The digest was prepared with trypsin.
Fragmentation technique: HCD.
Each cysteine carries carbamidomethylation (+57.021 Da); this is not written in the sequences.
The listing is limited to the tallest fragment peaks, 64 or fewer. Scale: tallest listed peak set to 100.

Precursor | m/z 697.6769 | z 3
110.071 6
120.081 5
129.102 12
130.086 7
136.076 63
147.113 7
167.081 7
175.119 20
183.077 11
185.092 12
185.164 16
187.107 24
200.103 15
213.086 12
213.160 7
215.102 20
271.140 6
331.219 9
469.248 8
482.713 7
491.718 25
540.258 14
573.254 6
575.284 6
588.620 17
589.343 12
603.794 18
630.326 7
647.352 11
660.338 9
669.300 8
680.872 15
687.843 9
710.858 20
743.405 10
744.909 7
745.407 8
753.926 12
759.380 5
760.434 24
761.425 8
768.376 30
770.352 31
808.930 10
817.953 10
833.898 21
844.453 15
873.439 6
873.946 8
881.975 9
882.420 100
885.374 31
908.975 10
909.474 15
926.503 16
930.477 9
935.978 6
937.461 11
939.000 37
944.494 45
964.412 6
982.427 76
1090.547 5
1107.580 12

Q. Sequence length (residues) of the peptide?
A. 19 amino acid residues.

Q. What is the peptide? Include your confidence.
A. DVIPMDTLGPDGYATVDRR, firm

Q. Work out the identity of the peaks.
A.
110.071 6 unassigned
120.081 5 unassigned
129.102 12 unassigned
130.086 7 unassigned
136.076 63 imm Y
147.113 7 unassigned
167.081 7 unassigned
175.119 20 y(1)
183.077 11 unassigned
185.092 12 unassigned
185.164 16 unassigned
187.107 24 a(2)
200.103 15 unassigned
213.086 12 unassigned
213.160 7 unassigned
215.102 20 b(2)
271.140 6 unassigned
331.219 9 y(2)
469.248 8 y(8)++
482.713 7 unassigned
491.718 25 unassigned
540.258 14 unassigned
573.254 6 unassigned
575.284 6 y(10)++
588.620 17 y(16)+++
589.343 12 unassigned
603.794 18 y(11)++
630.326 7 unassigned
647.352 11 unassigned
660.338 9 y(12)++
669.300 8 unassigned
680.872 15 unassigned
687.843 9 unassigned
710.858 20 y(13)++
743.405 10 unassigned
744.909 7 unassigned
745.407 8 unassigned
753.926 12 unassigned
759.380 5 unassigned
760.434 24 unassigned
761.425 8 unassigned
768.376 30 y(14)++
770.352 31 unassigned
808.930 10 unassigned
817.953 10 unassigned
833.898 21 y(15)++
844.453 15 unassigned
873.439 6 unassigned
873.946 8 unassigned
881.975 9 unassigned
882.420 100 y(16)++
885.374 31 unassigned
908.975 10 unassigned
909.474 15 unassigned
926.503 16 unassigned
930.477 9 unassigned
935.978 6 unassigned
937.461 11 unassigned
939.000 37 unassigned
944.494 45 unassigned
964.412 6 unassigned
982.427 76 unassigned
1090.547 5 unassigned
1107.580 12 unassigned